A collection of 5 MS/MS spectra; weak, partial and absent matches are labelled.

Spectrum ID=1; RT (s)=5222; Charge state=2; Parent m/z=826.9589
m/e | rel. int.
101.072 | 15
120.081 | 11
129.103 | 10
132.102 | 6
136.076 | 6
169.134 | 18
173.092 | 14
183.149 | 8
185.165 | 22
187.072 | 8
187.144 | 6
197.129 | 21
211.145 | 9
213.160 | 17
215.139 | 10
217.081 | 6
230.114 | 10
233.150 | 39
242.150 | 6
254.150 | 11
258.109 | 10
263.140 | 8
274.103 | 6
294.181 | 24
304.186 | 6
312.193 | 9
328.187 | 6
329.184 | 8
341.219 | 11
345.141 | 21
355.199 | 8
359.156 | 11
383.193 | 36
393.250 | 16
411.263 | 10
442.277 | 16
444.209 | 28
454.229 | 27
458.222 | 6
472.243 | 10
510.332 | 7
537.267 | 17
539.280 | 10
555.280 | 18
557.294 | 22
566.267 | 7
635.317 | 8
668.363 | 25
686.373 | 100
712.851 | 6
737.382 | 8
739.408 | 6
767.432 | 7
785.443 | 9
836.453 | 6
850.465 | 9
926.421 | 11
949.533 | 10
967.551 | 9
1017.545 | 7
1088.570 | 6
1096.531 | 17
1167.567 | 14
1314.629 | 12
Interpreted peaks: 132.102 y1+ | 233.150 y2+ | 304.186 y3+ | 686.373 y7+ | 785.443 y8+ | 213.160 b2+ | 328.187 b3+ | 557.294 b6+ | 767.432 b8+ | 967.551 b10+ | 215.139 y2-H2O+ | 472.243 y5-H2O+ | 668.363 y7-H2O+ | 539.280 b6-H2O+ | 850.465 b9-H2O+ | 949.533 b10-H2O+ | 185.165 a2+ | 230.114 TGA internal | 254.150 PVG internal | 258.109 GEA internal | 274.103 DTG internal | 294.181 PLT-H2O internal | 312.193 PLT internal | 345.141 DTGA internal | 359.156 GEAT internal | 383.193 PVGE internal | 411.263 PLTV internal | 454.229 PVGEA internal | 555.280 PVGEAT internal
Putative IDs:
1) VIDTGAPLTVPVGEATL [99%]
Monoisotopic mass: 1651.9033 Da
Share of listed intensity explained: 58%
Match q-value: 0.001
Protein match: ATP synthase subunit beta, chloroplastic (atpB, P06284)
Location: 89-105

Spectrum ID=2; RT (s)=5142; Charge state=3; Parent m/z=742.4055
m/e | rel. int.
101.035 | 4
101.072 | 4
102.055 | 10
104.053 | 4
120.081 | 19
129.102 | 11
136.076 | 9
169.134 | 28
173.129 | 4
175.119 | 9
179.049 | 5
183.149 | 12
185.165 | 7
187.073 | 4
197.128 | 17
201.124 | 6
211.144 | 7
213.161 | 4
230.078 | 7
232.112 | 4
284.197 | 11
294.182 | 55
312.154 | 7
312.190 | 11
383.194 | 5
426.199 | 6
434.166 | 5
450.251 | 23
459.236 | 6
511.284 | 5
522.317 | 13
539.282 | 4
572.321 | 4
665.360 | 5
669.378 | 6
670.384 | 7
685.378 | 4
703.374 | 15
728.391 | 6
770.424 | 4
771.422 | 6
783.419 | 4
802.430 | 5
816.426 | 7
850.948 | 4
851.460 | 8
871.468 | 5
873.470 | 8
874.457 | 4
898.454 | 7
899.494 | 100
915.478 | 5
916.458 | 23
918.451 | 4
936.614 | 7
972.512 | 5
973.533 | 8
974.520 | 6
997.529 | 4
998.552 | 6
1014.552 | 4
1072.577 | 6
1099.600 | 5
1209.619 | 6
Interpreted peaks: 175.119 y1+ | 703.374 y7+ | 802.430 y8+ | 899.494 y9+ | 450.251 y9++ | 998.552 y10+ | 1099.600 y11+ | 101.035 b1+ | 459.236 b4+ | 572.321 b5+ | 916.458 b9+ | 997.529 b20++ | 898.454 b9-H2O+ | 1209.619 b12-H2O+ | 294.182 PLT-H2O internal | 312.190 PLT internal | 383.194 PVGE internal | 102.055 immonium E | 104.053 immonium M
Putative IDs:
1) (carb)-GMKVIDTGAPLTVPVGEATLGR [80%]

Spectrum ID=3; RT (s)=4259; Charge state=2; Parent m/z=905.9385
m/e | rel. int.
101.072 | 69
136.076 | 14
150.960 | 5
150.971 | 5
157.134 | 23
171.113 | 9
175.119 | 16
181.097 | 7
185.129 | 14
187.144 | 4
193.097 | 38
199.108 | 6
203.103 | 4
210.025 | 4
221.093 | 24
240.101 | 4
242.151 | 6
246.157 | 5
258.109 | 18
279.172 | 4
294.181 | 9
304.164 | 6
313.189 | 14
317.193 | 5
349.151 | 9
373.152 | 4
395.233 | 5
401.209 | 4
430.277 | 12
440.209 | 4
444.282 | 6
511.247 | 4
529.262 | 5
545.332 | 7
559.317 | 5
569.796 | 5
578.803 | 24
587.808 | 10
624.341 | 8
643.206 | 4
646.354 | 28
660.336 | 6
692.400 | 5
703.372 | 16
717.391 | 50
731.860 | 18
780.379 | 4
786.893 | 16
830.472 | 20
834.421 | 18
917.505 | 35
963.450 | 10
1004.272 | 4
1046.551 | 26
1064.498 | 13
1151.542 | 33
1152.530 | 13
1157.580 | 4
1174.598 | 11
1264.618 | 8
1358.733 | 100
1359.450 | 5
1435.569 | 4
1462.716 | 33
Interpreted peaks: 175.119 y1+ | 304.164 y2+ | 646.354 y5+ | 703.372 y6+ | 834.421 y7+ | 963.450 y8+ | 1064.498 y9+ | 1151.542 y10+ | 1264.618 y11+ | 1462.716 y13+ | 731.860 y13++ | 221.093 b2+ | 349.151 b3+ | 660.336 b6+ | 786.893 y14-H2O++ | 193.097 a2+ | 101.072 immonium Q | 136.076 immonium Y
Putative IDs:
1) GYQPTLSTEMGTLQER [99%]
Monoisotopic mass: 1809.8567 Da
Share of listed intensity explained: 41%
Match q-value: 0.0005
Protein match: ATP synthase subunit beta, chloroplastic (atpB, P06284)
Location: 295-310

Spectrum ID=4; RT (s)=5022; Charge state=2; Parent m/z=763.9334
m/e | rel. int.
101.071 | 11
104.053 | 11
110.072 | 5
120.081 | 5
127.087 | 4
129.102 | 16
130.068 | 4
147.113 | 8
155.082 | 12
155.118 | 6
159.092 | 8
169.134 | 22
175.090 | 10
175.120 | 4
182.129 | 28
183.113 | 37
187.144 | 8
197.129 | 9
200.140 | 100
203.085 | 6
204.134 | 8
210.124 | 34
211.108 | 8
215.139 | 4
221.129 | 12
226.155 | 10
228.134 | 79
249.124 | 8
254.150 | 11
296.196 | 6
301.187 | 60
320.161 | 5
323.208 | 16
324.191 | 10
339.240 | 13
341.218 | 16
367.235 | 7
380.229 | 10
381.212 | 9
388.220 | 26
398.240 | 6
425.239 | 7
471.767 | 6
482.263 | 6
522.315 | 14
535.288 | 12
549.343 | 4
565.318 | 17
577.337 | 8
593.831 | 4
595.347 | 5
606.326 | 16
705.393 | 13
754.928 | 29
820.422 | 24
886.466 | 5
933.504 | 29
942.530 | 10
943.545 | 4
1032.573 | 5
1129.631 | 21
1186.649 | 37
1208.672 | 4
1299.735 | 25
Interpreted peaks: 147.113 y1+ | 204.134 y2+ | 301.187 y3+ | 388.220 y4+ | 535.288 y5+ | 606.326 y6+ | 705.393 y7+ | 820.422 y8+ | 933.504 y9+ | 1032.573 y10+ | 1129.631 y11+ | 565.318 y11++ | 1186.649 y12+ | 593.831 y12++ | 1299.735 y13+ | 228.134 b2+ | 341.218 b3+ | 398.240 b4+ | 129.102 y1-H2O+ | 210.124 b2-H2O+ | 211.108 b2-NH3+ | 323.208 b3-H2O+ | 324.191 b3-NH3+ | 380.229 b4-H2O+ | 381.212 b4-NH3+ | 577.337 b6-NH3+ | 1208.672 b12-H2O+ | 101.071 a1+ | 200.140 a2+ | 754.928 precursor-H2O++ | 127.087 GP-CO internal | 155.082 GP internal | 169.134 PV-CO internal | 197.129 PV internal | 254.150 GPV internal | 367.235 VIGP internal | 425.239 PVLD internal | 595.347 PVLDVA internal | 120.081 immonium F
Putative IDs:
1) QVIGPVLDVAFSPGK [99%]
Monoisotopic mass: 1525.8504 Da
Share of listed intensity explained: 76%
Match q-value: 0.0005
Protein match: ATP synthase subunit beta, chloroplastic (atpB, P06284)
Location: 23-37

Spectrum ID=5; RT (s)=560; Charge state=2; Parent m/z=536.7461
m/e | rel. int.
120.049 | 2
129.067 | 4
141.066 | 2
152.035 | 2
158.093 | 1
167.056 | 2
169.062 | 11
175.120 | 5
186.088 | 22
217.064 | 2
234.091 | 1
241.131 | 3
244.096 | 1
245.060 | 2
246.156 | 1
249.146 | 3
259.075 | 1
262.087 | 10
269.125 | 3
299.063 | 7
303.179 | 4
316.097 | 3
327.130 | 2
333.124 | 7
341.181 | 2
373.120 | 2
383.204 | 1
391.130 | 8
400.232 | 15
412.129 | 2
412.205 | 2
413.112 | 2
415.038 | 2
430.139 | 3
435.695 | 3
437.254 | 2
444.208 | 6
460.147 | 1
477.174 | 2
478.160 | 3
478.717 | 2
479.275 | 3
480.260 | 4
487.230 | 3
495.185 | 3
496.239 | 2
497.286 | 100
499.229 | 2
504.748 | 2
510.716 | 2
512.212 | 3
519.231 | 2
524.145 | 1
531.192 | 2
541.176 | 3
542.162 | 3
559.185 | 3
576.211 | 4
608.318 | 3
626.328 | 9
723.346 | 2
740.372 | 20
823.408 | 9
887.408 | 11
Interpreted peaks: 175.120 y1+ | 246.156 y2+ | 303.179 y3+ | 400.232 y4+ | 497.286 y5+ | 249.146 y5++ | 626.328 y6+ | 740.372 y7+ | 887.408 y8+ | 444.208 y8++ | 186.088 b2+ | 333.124 b3+ | 576.211 b5+ | 383.204 y4-NH3+ | 480.260 y5-NH3+ | 608.318 y6-H2O+ | 723.346 y7-NH3+ | 823.408 y8-CH4SO+ | 435.695 y8-NH3++ | 499.229 y9-H2O++ | 169.062 b2-NH3+ | 269.125 b3-CH4SO+ | 316.097 b3-NH3+ | 430.139 b4-NH3+ | 512.212 b5-CH4SO+ | 559.185 b5-NH3+ | 158.093 a2+ | 504.748 precursor-CH4SO++ | 129.067 GA internal | 234.091 M(ox)N-CO internal | 244.096 NE internal | 262.087 M(ox)N internal | 373.120 M(ox)NE-H2O internal | 391.130 M(ox)NE internal
Putative IDs:
1) GQM(ox)NEPPGAR [99%]
Monoisotopic mass: 1071.4767 Da
Share of listed intensity explained: 80%
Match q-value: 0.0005
Protein match: ATP synthase subunit beta, chloroplastic (atpB, P06284)
Location: 235-244

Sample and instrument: The sample was sourced from Marchantia polymorpha. The study sets up miniTurbo-based proximity biotin labelling in the liverwort Marchantia polymorpha, using the plasma membrane SNARE proteins MpSYP12A and MpSYP13B as baits. Streptavidin pulldowns are compared with a Myc co-immunoprecipitation approach to identify candidate interactors of each SNARE. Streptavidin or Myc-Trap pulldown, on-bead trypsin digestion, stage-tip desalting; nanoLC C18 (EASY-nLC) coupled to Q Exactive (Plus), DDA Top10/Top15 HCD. The digest was prepared with trypsin. Spectra were recorded on Q Exactive using HCD fragmentation.